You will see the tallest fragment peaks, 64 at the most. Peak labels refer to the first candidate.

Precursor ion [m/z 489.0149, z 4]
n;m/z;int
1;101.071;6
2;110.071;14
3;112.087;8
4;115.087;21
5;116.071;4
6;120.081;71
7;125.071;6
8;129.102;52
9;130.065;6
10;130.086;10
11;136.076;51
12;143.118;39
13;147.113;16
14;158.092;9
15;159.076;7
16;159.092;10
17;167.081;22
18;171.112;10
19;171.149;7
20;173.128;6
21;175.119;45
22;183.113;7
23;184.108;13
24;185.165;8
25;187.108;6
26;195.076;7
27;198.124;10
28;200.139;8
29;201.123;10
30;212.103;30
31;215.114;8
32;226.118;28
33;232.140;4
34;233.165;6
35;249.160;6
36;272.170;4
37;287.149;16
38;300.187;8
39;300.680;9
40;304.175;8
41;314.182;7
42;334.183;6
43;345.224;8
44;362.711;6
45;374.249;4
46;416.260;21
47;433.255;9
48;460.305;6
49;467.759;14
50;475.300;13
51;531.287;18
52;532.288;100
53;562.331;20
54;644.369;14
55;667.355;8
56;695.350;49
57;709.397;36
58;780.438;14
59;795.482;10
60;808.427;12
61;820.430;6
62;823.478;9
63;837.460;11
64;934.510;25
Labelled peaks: y1 at 175.119, y3 at 374.249, y4 at 475.300, y5 at 562.331, y6 at 709.397, y7 at 837.460, y8 at 934.510, y8(2+) at 467.759, b2 at 304.175, b4 at 532.288, b5 at 695.350, b6 at 808.427, y1-NH3 at 158.092, y7-NH3 at 820.430, b2-NH3 at 287.149, a5 at 667.355, a6 at 780.438, PN-CO internal at 184.108, PQ-CO internal at 198.124, AK internal at 200.139, PN internal at 212.103, PQ internal at 226.118, imm Q at 101.071, imm R-NH3 at 112.087, imm F at 120.081, imm Y at 136.076
Match: FRLDYLPNPQFSTAKR - very strong
Modifications: none
Formula: C90H137N25O24
Calculated monoisotopic mass: 1952.0268 Da
Share of listed intensity explained: 59%
Bond coverage: 11 of 15
Protein's organism: Homo sapiens
Measured neutral mass: 1952.030 Da
Order not shown by the fragments: F1-R2, L3-D4, P7-N8, A14-K15

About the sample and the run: The sample was obtained from Homo sapiens. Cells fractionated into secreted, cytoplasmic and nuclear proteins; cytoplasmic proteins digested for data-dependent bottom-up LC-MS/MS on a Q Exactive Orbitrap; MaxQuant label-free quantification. Recorded for this sample: strain: HUVEC (primary human umbilical vein endothelial cells); material: endothelial cells; extract: cytoplasmic protein fraction; treatment: untreated control; method: Q Exactive, data-dependent acquisition, label-free. Cleaved with trypsin. For these spectra the fragmentation method was HCD.